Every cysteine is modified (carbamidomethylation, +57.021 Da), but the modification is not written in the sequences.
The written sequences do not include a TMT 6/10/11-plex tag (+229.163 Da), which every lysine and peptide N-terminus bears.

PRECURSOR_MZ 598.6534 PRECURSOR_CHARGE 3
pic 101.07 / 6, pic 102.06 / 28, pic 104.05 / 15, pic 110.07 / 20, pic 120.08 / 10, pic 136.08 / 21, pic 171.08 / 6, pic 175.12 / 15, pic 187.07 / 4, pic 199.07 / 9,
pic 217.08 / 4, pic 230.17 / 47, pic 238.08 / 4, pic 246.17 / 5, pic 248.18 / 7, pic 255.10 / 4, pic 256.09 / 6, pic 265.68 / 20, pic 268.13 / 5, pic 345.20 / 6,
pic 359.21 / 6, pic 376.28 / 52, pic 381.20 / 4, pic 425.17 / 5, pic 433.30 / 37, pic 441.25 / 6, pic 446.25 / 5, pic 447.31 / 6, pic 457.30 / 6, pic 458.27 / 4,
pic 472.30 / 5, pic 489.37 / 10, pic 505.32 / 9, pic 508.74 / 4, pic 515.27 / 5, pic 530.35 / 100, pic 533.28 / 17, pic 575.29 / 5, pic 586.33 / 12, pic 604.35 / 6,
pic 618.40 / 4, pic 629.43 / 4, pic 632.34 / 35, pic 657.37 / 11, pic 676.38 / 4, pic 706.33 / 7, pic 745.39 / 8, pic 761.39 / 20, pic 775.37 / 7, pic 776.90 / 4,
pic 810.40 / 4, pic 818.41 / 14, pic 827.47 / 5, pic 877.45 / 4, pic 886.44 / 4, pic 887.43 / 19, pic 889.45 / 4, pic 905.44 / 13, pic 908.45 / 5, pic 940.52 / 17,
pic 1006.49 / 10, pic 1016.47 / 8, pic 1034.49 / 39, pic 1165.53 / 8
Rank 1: DTSVEGSEMVPGK, 99%
Molecular formula: C70[13C]8H130N16[15N]2O27S; Monoisotopic mass: 1792.9283 Da; Intensity explained: 65%; Backbone bonds with an ion: 12 of 12; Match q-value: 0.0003; Source protein: Regulator of chromosome condensation (RCC1, P18754); Residues: 102-114; Neutral mass: 1792.938 Da
Ions assigned: Imm-E at 102.06; Imm-M at 104.05; internal EG at 187.07; internal SE-H2O at 199.07; internal SE at 217.08; tag ion at 230.17; y3^2 at 265.68; b1 at 345.20; y1 at 376.28; y2 at 433.30; b2 at 446.25; b3-H2O at 515.27; y3 at 530.35; b3 at 533.28; a4 at 604.35; b4 at 632.34; b5 at 761.39; b6 at 818.41; a7 at 877.45; b7-H2O at 887.43; b7 at 905.44; a8 at 1006.49; b8-H2O at 1016.47; b8 at 1034.49; b9 at 1165.53

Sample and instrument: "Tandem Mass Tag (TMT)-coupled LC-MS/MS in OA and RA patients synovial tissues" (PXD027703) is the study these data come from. The specimen is from Homo sapiens. Quantitative proteomics comparing synovial tissue from rheumatoid arthritis and osteoarthritis patients undergoing joint replacement. Patient samples were pooled into three groups per disease, TMT-labelled, combined into one multiplex and fractionated by high pH reversed phase; each run is one fraction of the mixed sample. Conditions of this sample: run type: fraction series; material: synovial tissue; mixed groups: rheumatoid arthritis pools and osteoarthritis pools; extract: high pH reversed-phase peptide fraction. Cleaved with trypsin. Mass spectrometer: Q Exactive. Fragmentation method: HCD.